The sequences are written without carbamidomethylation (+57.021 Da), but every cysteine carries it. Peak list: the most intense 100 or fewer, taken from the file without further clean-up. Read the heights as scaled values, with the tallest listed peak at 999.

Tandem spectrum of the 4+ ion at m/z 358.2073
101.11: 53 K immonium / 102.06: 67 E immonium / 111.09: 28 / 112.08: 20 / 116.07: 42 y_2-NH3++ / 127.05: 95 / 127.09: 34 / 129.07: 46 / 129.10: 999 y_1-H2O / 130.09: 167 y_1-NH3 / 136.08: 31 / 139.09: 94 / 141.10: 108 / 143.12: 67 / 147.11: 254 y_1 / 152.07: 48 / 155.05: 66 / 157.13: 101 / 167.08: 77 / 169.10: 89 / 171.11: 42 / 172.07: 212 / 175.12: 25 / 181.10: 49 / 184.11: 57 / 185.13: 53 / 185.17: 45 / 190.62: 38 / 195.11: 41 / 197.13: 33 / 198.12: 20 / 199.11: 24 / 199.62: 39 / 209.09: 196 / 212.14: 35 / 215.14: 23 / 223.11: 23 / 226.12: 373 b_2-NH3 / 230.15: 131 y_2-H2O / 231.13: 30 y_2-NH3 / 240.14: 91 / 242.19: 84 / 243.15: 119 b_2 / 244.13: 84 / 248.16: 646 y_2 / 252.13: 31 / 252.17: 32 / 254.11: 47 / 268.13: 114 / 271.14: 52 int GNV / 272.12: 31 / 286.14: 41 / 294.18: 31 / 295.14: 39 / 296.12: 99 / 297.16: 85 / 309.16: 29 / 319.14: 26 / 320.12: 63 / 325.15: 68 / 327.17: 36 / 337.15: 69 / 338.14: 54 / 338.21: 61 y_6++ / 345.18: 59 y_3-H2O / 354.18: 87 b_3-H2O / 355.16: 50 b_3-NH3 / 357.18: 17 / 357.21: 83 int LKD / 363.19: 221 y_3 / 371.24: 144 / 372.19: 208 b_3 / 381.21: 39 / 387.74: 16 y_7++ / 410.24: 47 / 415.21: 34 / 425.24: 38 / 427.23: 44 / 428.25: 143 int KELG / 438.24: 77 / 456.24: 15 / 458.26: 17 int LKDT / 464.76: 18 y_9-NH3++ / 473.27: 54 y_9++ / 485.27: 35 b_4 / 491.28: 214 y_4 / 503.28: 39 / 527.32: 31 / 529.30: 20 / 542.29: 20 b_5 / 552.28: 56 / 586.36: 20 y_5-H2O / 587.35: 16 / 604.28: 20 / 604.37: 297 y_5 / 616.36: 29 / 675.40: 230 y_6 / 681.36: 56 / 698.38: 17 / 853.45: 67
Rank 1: NKELGNVALKDTK, 99%
Modifications: none
Monoisotopic mass: 1428.7936 Da
Precursor error: +4.5 ppm
Backbone bonds with an ion: 11 of 12
Order not shown by the fragments: N1-K2

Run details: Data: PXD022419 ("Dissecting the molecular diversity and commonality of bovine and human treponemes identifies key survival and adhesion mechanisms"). Proteins were cut into peptides with trypsin. Source instrument: Q Exactive.